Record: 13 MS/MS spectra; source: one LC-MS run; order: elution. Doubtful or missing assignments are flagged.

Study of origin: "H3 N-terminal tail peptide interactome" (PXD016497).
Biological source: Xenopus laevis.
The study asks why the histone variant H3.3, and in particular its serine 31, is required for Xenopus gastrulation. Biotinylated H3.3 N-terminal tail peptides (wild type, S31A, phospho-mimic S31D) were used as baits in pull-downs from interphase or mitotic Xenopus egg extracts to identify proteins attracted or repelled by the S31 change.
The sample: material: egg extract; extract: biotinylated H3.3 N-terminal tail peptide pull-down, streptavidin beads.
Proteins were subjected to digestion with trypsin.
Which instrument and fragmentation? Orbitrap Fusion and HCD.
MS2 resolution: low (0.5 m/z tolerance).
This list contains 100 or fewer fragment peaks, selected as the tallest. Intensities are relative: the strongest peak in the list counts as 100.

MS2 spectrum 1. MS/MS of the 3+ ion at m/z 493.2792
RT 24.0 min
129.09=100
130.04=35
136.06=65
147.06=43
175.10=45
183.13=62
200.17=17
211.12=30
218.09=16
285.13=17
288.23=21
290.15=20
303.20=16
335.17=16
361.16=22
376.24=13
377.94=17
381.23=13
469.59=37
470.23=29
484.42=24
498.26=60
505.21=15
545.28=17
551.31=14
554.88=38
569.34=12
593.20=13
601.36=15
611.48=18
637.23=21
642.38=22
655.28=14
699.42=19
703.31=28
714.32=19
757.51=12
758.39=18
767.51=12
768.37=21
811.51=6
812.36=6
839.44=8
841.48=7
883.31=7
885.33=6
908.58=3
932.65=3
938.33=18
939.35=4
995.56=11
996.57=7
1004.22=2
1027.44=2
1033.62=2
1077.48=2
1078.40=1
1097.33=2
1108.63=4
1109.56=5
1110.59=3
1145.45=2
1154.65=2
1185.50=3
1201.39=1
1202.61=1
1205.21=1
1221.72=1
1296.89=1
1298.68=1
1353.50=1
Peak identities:
- y1-H2O, 129.09
- y1, 147.06
- y3, 335.17
- y9^2, 469.59
- y10^2, 498.26
- y5, 505.21
- y11^2, 554.88
- y12^2, 611.48
- y6, 642.38
- y8, 841.48
- y9, 938.33
- y9 13C, 939.35
- y10, 995.56
- y10 13C, 996.57
- y11, 1108.63
- y12, 1221.72
Ranked matches:
- SAPLLGPAQHAVSTK at M+1 99%
Formula: C65H109N19O20
Measured neutral mass: 1476.816 Da (M+1 peak)

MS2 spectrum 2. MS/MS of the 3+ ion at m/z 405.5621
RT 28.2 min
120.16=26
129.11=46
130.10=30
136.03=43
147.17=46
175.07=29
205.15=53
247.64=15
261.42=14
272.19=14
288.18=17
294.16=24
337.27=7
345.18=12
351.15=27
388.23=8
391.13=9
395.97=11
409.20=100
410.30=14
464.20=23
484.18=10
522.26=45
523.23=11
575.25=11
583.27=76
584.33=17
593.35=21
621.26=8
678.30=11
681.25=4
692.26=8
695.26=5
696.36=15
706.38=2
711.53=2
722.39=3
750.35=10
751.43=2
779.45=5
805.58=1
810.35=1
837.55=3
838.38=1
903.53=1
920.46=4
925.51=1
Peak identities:
- imm(F), 120.16
- a1 or y1-H2O, 129.11
- y1, 147.17
- b3^2, 205.15
- y5-H2O^2, 288.18
- y2 or b2, 294.16
- y3, 351.15
- b3-H2O, 391.13
- b3, 409.20
- b3 13C, 410.30
- y4, 464.20
- b4, 522.26
- b4 13C, 523.23
- y5, 593.35
- b5, 621.26
- y6, 692.26
- a6, 722.39
- b6, 750.35
- b6 13C, 751.43
- y7, 805.58
Ranked matches:
- RHDLVELGFK at M+1 99%
Formula: C55H88N16O15
Measured neutral mass: 1213.664 Da (M+1 peak)

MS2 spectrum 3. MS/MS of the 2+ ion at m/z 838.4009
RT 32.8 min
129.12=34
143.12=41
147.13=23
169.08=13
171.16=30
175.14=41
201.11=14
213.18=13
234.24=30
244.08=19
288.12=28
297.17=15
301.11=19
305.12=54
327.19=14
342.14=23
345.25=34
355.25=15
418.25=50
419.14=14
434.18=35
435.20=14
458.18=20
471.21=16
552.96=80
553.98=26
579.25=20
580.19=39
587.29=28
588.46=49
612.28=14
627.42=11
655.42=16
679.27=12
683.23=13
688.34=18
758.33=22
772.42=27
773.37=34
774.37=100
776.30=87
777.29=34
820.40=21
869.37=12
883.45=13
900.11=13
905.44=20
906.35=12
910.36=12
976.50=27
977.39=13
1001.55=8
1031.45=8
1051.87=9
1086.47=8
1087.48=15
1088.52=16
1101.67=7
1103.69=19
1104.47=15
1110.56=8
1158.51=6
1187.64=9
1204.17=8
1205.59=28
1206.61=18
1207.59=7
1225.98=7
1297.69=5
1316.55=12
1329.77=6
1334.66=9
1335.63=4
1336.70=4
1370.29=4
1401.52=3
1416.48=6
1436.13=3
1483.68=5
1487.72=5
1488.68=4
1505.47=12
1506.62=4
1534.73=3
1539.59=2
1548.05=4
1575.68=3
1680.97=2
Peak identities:
- y1-H2O, 129.12
- a2, 143.12
- y1, 147.13
- b2, 171.16
- y2, 234.24
- b4, 342.14
- y3-H2O, 434.18
- b5, 471.21
- y10^2, 552.96
- y5, 580.19
- y6, 679.27
- b7-NH3, 683.23
- y7-H2O, 758.33
- y7, 776.30
- y7 13C, 777.29
- b9-NH3, 883.45
- y8, 905.44
- y8 13C, 906.35
- y9, 976.50
- y9 13C, 977.39
- y10-H2O, 1086.47
- y10-NH3, 1087.48
- y11-H2O, 1187.64
- y11, 1205.59
- y12-H2O, 1316.55
- y12, 1334.66
- y12 13C, 1335.63
- y14-H2O, 1487.72
Ranked matches:
- AVGNETQAEPVGAW[Dioxidation]SK 90%
Formula: C71H110N20O27
Measured neutral mass: 1674.787 Da

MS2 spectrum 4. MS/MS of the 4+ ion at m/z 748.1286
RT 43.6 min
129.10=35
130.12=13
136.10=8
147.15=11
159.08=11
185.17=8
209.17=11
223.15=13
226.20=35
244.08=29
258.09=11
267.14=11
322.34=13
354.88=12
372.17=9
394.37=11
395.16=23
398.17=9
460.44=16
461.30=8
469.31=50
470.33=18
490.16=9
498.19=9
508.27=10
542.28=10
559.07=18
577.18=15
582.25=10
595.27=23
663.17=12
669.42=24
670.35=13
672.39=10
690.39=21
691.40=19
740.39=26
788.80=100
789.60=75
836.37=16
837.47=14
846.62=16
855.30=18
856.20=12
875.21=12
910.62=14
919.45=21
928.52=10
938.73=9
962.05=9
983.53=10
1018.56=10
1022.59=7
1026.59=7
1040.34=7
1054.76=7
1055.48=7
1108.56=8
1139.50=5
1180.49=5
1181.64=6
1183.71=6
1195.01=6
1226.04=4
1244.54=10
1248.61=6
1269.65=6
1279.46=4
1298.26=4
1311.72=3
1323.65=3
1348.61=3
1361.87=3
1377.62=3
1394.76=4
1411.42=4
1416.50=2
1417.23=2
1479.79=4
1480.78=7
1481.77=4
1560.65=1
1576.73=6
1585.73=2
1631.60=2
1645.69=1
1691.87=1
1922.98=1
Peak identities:
- y1-H2O, 129.10
- y1, 147.15
- y2-H2O, 226.20
- y2, 244.08
- b2, 267.14
- b6^2, 354.88
- y3, 372.17
- b3, 395.16
- y4, 469.31
- y4 13C, 470.33
- b4-H2O, 490.16
- b4, 508.27
- b5-H2O, 577.18
- y5, 582.25
- b5, 595.27
- y6, 669.42
- y6 13C, 670.35
- b6-H2O, 690.39
- y14^2, 740.39
- y15^2, 788.80
- b7, 836.37
- y17^2, 910.62
- b8-H2O, 919.45
- y9, 983.53
- b9-H2O, 1022.59
- b9, 1040.34
- y10, 1054.76
- y11, 1183.71
- a11, 1269.65
- b11-H2O, 1279.46
- y12, 1311.72
- y14, 1479.79
- y15, 1576.73
Ranked matches:
- EHQLSLQTCQENPPAQEAQSVSIPKPK at M+2 65%
- EHQLSLQTCQEN[Deamidated]PPAQEAQSVSIPKPK at M+1 30%
Deamidation and a 13C precursor both add about 1 Da.
Measured neutral mass: 2988.485 Da (M+2 peak)

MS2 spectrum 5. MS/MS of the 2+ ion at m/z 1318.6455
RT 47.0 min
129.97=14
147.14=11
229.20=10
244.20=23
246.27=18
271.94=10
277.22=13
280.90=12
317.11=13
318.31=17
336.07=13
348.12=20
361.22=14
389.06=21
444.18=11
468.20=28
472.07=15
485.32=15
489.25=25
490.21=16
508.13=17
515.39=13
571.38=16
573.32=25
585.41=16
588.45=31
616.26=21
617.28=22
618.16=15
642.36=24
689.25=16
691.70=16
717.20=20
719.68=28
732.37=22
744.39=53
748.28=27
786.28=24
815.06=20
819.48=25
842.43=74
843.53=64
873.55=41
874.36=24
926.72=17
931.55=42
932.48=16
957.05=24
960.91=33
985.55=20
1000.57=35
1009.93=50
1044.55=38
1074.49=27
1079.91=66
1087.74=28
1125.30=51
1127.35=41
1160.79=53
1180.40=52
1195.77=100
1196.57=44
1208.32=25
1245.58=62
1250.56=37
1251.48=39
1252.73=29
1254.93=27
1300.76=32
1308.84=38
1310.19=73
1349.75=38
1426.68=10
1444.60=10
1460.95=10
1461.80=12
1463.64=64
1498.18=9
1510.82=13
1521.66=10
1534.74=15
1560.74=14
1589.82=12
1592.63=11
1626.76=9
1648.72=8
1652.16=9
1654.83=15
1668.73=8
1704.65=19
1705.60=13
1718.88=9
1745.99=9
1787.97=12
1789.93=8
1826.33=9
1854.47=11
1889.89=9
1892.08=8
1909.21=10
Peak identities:
- y1, 147.14
- y2-NH3, 229.20
- y2, 246.27
- b2, 277.22
- y3, 317.11
- b3, 348.12
- y5, 489.25
- b5, 616.26
- y7, 689.25
- y14^2, 732.37
- b6, 744.39
- b7, 873.55
- b7 13C, 874.36
- y9, 931.55
- y9 13C, 932.48
- b9, 1044.55
- y22^2, 1180.40
- b22^2, 1195.77
- y12, 1250.56
- prec-H2O^2, 1308.84
- y13, 1349.75
- y14, 1463.64
- b14, 1589.82
- b15, 1704.65
- b15 13C, 1705.60
- y17-NH3, 1745.99
- y18, 1892.08
Ranked matches:
- LYAMHQEGNKNVGFDIEAETAAVK at M+1 90%
- LYAMHQEGNKN[Deamidated]VGFDIEAETAAVK 5%
Deamidation and a 13C precursor both add about 1 Da.
Formula: C115H179N31O38S
Measured neutral mass: 2635.276 Da (M+1 peak)

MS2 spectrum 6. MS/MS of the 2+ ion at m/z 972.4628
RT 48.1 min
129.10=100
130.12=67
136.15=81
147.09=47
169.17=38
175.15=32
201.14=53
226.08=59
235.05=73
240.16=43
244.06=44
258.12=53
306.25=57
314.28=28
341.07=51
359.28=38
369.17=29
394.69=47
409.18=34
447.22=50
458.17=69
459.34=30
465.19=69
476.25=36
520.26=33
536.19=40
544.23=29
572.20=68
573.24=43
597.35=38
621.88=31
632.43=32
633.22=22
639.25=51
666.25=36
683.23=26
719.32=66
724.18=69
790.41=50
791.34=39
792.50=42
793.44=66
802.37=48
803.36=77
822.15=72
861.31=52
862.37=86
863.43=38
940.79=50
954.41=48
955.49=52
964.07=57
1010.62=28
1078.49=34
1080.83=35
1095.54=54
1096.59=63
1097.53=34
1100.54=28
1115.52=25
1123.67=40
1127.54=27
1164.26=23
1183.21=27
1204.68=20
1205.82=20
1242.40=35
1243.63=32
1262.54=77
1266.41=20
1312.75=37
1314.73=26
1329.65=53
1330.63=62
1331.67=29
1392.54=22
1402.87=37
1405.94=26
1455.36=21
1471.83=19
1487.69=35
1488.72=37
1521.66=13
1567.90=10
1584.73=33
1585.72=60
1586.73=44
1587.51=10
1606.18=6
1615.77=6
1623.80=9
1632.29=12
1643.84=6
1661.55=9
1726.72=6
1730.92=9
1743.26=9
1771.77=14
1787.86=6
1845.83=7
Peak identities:
- y1-H2O, 129.10
- y1, 147.09
- b2, 201.14
- b3-H2O, 240.16
- b3, 258.12
- b4, 359.28
- y4, 476.25
- y12^2, 621.88
- b8-H2O, 683.23
- y7, 719.32
- y8, 790.41
- y9, 861.31
- y11, 1095.54
- y12, 1242.40
- y13, 1329.65
- y15, 1487.69
- y15 13C, 1488.72
- y16, 1584.73
Ranked matches:
- VTGTPSASFSFAAGADNSQK at M+1 99%
Formula: C83H127N23O31
Measured neutral mass: 1942.911 Da (M+1 peak)

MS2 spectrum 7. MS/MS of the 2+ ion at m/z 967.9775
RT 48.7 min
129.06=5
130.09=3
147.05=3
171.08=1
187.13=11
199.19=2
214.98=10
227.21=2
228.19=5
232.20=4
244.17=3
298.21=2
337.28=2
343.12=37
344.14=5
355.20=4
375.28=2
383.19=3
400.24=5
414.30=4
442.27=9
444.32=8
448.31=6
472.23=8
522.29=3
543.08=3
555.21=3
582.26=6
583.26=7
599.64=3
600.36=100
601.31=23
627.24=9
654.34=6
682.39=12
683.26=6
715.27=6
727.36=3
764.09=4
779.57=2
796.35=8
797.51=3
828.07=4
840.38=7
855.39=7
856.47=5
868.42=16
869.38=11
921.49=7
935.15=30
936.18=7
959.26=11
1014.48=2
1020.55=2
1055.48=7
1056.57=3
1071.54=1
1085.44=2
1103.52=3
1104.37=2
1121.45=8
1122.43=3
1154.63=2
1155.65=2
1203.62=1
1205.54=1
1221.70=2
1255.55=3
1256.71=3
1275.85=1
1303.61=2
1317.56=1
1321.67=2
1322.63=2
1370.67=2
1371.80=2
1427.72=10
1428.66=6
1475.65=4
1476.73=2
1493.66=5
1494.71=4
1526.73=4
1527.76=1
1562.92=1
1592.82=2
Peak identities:
- y1-H2O, 129.06
- y1, 147.05
- a2, 187.13
- b2, 214.98
- b3, 343.12
- a4, 414.30
- b4, 442.27
- y4, 444.32
- y5-H2O, 582.26
- y5-NH3, 583.26
- y5, 600.36
- y5 13C, 601.31
- b7, 715.27
- b8-H2O, 796.35
- y8, 921.49
- prec-H2O^2, 959.26
- b10, 1014.48
- y9, 1020.55
- b11, 1071.54
- y10-H2O, 1103.52
- y10-H2O 13C, 1104.37
- y10, 1121.45
- y10 13C, 1122.43
- y12-H2O, 1303.61
- b13-H2O, 1317.56
- y12, 1321.67
- y12 13C, 1322.63
- y14-H2O, 1475.65
- y14, 1493.66
- y14 13C, 1494.71
- y15, 1592.82
Ranked matches:
- DVQVGDTVTVGEC[Dioxidation]RPLSK 85%
- other 15%
Formula: C79H135N23O31S
Measured neutral mass: 1933.940 Da

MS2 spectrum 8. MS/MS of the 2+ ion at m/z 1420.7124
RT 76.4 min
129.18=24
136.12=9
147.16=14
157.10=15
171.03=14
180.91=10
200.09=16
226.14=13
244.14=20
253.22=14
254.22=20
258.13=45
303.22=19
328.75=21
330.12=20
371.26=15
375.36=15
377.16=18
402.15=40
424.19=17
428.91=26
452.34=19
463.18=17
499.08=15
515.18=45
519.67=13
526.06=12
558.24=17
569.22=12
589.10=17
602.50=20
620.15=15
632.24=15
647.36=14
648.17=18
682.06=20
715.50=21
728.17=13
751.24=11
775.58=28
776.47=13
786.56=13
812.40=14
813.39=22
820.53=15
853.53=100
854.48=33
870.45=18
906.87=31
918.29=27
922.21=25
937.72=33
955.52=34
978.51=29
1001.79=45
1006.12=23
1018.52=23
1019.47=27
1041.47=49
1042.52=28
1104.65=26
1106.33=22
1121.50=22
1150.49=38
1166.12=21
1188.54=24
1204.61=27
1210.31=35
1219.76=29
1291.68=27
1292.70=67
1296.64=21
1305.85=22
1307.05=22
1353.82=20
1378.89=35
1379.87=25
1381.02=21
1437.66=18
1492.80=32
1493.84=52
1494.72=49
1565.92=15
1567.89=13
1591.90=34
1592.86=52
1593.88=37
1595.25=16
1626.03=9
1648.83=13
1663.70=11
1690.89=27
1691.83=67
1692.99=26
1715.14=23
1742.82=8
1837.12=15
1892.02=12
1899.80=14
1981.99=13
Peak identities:
- imm(Y), 136.12
- y1-H2O, 157.10
- a3, 244.14
- b3-H2O, 254.22
- y2, 303.22
- a4, 375.36
- y3, 402.15
- y4, 515.18
- b7-H2O, 715.50
- b8, 820.53
- y7, 853.53
- y7 13C, 854.48
- b9-NH3, 918.29
- b10-H2O, 1018.52
- b10-NH3, 1019.47
- y9, 1041.47
- y9 13C, 1042.52
- a11, 1121.50
- y10, 1204.61
- y22-H2O^2, 1210.31
- y11, 1291.68
- y12, 1378.89
- y12 13C, 1379.87
- y13, 1492.80
- y14, 1591.90
- y15, 1690.89
Ranked matches:
- LTGMNESSDTIVVNSSYSTPQIIVQR at M+1 75%
- LTGMNESSDTIVVN[Deamidated]SSYSTPQIIVQR 5%
- LTGMN[Deamidated]ESSDTIVVNSSYSTPQIIVQR 5%
Deamidation and a 13C precursor both add about 1 Da.
Measured neutral mass: 2839.410 Da (M+1 peak)

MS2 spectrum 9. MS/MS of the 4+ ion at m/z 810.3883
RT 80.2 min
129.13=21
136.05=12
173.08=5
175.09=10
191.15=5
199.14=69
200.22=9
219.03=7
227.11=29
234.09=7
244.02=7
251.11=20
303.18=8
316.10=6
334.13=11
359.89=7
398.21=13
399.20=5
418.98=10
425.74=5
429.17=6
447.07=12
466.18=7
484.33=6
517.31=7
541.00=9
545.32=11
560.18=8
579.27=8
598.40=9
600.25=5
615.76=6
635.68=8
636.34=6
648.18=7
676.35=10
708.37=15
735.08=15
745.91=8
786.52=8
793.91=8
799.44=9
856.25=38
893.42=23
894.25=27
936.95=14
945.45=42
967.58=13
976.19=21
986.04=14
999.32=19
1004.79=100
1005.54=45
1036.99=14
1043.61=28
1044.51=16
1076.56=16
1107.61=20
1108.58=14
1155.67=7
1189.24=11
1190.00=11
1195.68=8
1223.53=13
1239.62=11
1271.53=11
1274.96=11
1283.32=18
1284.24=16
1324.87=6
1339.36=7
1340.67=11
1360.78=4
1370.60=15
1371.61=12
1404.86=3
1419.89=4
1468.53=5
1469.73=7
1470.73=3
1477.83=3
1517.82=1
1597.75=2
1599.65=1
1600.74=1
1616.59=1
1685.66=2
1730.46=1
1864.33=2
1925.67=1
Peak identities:
- imm(Y), 136.05
- y1, 175.09
- a2, 199.14
- b2, 227.11
- y2, 303.18
- y6^2, 418.98
- b4, 429.17
- y3, 466.18
- y7^2, 484.33
- y8^2, 541.00
- b5, 560.18
- y4, 579.27
- y9^2, 598.40
- y5, 708.37
- y12^2, 735.08
- y13^2, 799.44
- y15^2, 893.42
- y7, 967.58
- y17^2, 986.04
- y26^3, 1004.79
- y18^2, 1043.61
- y19^2, 1107.61
- y20^2, 1189.24
- y9, 1195.68
- y21^2 or a11, 1239.62
- y22^2, 1283.32
- y13, 1597.75
Ranked matches:
- LLSDMLSTYKDGQTSEGSEDLMKELYQR at M+1 99%
Formula: C137H221N35O51S2
Protein match: ADP-ribosylation factor-binding protein GGA1 isoform X1 (gga1.S, Q6GPV7)
Measured neutral mass: 3237.524 Da (M+1 peak)

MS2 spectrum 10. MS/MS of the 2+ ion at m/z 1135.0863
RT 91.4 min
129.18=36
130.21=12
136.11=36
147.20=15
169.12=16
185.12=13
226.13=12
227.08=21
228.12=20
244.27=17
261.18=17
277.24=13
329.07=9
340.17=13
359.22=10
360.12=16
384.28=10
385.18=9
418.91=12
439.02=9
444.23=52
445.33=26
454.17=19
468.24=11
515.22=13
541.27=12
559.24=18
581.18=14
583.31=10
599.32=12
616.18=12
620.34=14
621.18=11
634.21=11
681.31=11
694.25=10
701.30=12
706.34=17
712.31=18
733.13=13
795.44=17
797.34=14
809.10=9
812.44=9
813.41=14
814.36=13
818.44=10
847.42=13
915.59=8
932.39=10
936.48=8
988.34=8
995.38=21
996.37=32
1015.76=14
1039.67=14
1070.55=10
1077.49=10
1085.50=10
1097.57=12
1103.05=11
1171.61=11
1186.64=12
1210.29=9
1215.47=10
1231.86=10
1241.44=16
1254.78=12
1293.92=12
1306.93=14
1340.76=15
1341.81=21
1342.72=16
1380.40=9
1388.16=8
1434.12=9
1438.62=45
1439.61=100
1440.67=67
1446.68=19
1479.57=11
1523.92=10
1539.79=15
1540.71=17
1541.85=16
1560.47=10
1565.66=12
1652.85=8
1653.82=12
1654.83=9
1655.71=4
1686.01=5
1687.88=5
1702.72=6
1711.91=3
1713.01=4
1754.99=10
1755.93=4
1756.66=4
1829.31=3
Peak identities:
- a2, 129.18
- imm(Y), 136.11
- y1, 147.20
- b4, 384.28
- y4, 444.23
- b5, 515.22
- y5-H2O, 541.27
- y5, 559.24
- b6-NH3, 599.32
- b6, 616.18
- a7, 701.30
- y6, 706.34
- b7-NH3, 712.31
- b8-H2O, 812.44
- b8-NH3, 813.41
- a12, 1171.61
- y13, 1438.62
- b14-NH3, 1446.68
- y14, 1539.79
- y14 13C, 1540.71
- y15, 1652.85
Ranked matches:
- GVLNMTLTPSQGTYVFDPVTK at M+1 98%
Formula: C102H162N24O32S
Protein match: Adaptor related protein complex 3 subunit mu 2 S homeolog (ap3m2.S, Q5PPX3)
Measured neutral mass: 2268.158 Da (M+1 peak)

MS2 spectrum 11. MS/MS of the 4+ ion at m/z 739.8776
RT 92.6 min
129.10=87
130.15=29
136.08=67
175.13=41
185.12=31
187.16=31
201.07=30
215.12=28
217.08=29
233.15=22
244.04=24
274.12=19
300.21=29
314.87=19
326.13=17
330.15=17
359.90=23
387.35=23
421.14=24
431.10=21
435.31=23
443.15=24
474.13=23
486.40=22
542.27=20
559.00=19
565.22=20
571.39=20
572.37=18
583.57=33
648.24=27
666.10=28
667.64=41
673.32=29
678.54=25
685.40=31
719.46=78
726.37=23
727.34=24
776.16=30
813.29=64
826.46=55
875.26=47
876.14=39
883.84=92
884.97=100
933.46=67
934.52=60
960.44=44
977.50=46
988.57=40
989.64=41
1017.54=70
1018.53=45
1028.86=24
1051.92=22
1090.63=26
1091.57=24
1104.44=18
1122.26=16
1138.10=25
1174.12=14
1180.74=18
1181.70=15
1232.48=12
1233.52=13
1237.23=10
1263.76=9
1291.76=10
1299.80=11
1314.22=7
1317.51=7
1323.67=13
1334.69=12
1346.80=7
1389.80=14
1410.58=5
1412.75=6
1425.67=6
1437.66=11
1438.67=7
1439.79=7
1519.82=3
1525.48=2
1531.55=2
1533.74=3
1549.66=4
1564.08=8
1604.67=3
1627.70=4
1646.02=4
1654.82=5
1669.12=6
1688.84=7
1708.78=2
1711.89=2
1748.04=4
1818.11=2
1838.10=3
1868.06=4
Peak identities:
- imm(Y), 136.08
- y1, 175.13
- b5, 648.24
- y5, 673.32
- y12^2, 719.46
- y13^2, 776.16
- y14^2, 826.46
- y15^2, 883.84
- y16^2, 933.46
- b8-NH3, 960.44
- b8, 977.50
- y8, 988.57
- b9, 1090.63
- y10, 1233.52
- y11, 1334.69
- y12, 1437.66
- y12 13C, 1438.67
- y13-NH3, 1533.74
Ranked matches:
- VKEYQVETIVDTLCTNMLSDKEQLR at M+1 99%
Formula: C126H211N33O44S2
Measured neutral mass: 2955.481 Da (M+1 peak)

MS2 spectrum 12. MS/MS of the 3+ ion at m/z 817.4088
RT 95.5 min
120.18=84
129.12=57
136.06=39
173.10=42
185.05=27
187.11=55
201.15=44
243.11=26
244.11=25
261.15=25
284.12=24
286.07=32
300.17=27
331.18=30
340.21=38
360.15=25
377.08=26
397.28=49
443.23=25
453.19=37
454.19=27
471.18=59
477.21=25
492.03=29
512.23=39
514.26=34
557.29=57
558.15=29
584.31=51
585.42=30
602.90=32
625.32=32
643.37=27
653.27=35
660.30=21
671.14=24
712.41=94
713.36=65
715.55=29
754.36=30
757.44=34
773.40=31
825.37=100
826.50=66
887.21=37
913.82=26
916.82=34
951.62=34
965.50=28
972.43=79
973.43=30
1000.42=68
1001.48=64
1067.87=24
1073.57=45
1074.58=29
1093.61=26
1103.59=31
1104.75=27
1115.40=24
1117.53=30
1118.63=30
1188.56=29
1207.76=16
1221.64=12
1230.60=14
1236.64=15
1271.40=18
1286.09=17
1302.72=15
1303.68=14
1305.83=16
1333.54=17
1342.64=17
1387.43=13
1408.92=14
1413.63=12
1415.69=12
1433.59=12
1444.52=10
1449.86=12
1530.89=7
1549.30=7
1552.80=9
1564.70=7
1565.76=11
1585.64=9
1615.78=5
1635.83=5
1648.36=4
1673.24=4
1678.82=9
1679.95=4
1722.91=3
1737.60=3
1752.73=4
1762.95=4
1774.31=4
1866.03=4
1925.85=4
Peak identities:
- imm(F), 120.18
- y1-H2O, 129.12
- a2, 201.15
- y2-NH3, 243.11
- y3, 397.28
- a4 or b8^2, 443.23
- b4-H2O, 453.19
- b4, 471.18
- y4, 512.23
- b5, 584.31
- y5, 625.32
- b6-H2O, 653.27
- y17^3, 660.30
- y6, 712.41
- b7-H2O, 754.36
- y20^3, 773.40
- y7, 825.37
- y7 13C, 826.50
- y8, 972.43
- y8 13C, 973.43
- b9, 1000.42
- y9, 1073.57
- y9 13C, 1074.58
- y10, 1188.56
- y11, 1302.72
- y11 13C, 1303.68
- y13, 1564.70
- b15, 1737.60
- y16, 1866.03
Ranked matches:
- MPNQISTLDFNDTFLSLDHLK at M+1 99%
Formula: C109H169N27O35S
Protein match: RNA helicase aquarius (aqr.L, A0A1L8FAT2)
Measured neutral mass: 2449.205 Da (M+1 peak)

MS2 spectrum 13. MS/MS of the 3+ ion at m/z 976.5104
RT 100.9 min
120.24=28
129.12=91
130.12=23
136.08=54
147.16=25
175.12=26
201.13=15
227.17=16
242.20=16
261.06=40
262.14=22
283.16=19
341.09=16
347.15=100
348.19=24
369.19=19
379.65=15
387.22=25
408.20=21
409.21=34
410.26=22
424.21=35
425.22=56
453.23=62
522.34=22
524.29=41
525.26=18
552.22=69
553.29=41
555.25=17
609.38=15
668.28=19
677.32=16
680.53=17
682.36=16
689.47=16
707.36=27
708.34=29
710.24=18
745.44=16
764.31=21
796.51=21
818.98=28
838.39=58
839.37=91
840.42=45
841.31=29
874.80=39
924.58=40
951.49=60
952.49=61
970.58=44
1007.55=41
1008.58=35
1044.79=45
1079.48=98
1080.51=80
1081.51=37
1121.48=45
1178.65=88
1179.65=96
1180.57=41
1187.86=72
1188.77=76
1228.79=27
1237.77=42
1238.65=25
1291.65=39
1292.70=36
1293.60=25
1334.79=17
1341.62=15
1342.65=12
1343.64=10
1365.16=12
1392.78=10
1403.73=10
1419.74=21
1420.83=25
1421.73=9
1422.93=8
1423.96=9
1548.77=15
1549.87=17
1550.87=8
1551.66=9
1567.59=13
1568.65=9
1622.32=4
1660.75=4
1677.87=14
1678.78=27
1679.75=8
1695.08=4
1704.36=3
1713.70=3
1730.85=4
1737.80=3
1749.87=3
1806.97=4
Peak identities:
- y1, 175.12
- b2, 201.13
- b4^2, 227.17
- y2, 262.14
- y3, 409.21
- b4, 453.23
- y4, 522.34
- b5, 552.22
- b6, 609.38
- b13-H2O^2, 680.53
- a7, 682.36
- b13^2, 689.47
- y6, 707.36
- b7, 710.24
- y7, 838.39
- b8, 839.37
- b8 13C, 840.42
- b16^2, 874.80
- b17^2, 924.58
- y8, 951.49
- b10, 1007.55
- y18^2, 1044.79
- y9, 1079.48
- y9 13C, 1080.51
- y10, 1178.65
- y21^2, 1187.86
- y22-H2O^2, 1228.79
- y22^2, 1237.77
- y11, 1291.65
- y11 13C, 1292.70
- y12-NH3, 1403.73
- y12, 1420.83
- y12 13C, 1421.73
- y13, 1549.87
- y13 13C, 1550.87
- y14-H2O, 1660.75
- y14, 1678.78
- y14 13C, 1679.75
- b16-H2O, 1730.85
- y15, 1806.97
Ranked matches:
- LSDHVGTEPALKEEQ[Deamidated]IVQLMNAIFSR at M+1 70%
- LSDHVGTEPALKEEQIVQ[Deamidated]LMNAIFSR at M+1 10%
- LSDHVGTEPALKEEQIVQLMNAIFSR at M+2 10%
Deamidation and a 13C precursor both add about 1 Da.
Measured neutral mass: 2926.509 Da (M+1 peak)